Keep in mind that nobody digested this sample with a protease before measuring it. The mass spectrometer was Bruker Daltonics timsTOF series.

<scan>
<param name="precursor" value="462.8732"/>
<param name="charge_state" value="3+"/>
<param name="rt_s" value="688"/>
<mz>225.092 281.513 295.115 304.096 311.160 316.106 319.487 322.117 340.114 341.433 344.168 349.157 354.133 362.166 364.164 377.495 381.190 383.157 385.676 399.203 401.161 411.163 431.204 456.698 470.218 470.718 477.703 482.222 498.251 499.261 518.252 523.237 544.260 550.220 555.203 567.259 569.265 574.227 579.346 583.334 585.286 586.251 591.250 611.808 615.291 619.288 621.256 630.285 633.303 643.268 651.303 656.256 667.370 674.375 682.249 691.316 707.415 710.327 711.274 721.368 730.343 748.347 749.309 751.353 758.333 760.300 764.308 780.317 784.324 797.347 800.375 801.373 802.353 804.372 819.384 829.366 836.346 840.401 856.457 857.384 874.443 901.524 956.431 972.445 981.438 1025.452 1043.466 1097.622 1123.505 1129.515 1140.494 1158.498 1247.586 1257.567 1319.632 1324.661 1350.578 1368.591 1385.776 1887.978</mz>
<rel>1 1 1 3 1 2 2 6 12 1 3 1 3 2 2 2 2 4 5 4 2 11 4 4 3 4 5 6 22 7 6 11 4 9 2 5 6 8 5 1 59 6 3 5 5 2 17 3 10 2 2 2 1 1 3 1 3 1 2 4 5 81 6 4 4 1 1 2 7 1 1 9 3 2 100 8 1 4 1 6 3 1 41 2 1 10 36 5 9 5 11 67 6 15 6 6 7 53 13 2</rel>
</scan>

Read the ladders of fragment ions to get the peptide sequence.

Taking the precursor at m/z 462.8732 with its charge of 3+, we get a neutral mass of 1385.598 Da.

Here is the y series, read from the C-terminus and starting from water plus a proton (19.018):
y 498.251: +479.233 = an unread stretch
y 585.286: +87.035 = S
y 748.347: +163.061 = Y
y 819.384: +71.037 = A
y 956.431: +137.047 = H
y 1043.466: +87.035 = S
y 1158.498: +115.032 = D
y 1257.567: +99.069 = V
Subtracting the last y ion from MH+: 129.04 = E

What the steps support is EVDSHAYS<gap 479.233>; they leave the rest open.

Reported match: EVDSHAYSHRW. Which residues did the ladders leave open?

HRW accounts for the 479.233 gap (calc. 479.239).
Calculated mass 1385.611 Da; observed 1385.598 Da.

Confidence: 0.99
Fragment annotation: SH internal 225.092 | y2-17 344.168 | SHR internal 381.190 | DSHA internal 411.163 | y7-17^2 470.218 | y3 498.251 | y3 isotope 499.261 | YSHR internal 544.260 | b5-18 550.220 | y4 585.286 | b6-18 621.256 | y5-18 730.343 | y5 748.347 | b7-18 784.324 | y6-18 801.373 | y6 819.384 | y7 956.431 | y8-18 1025.452 | y8 1043.466 | y9-18 1140.494 | y9 1158.498 | y10 1257.567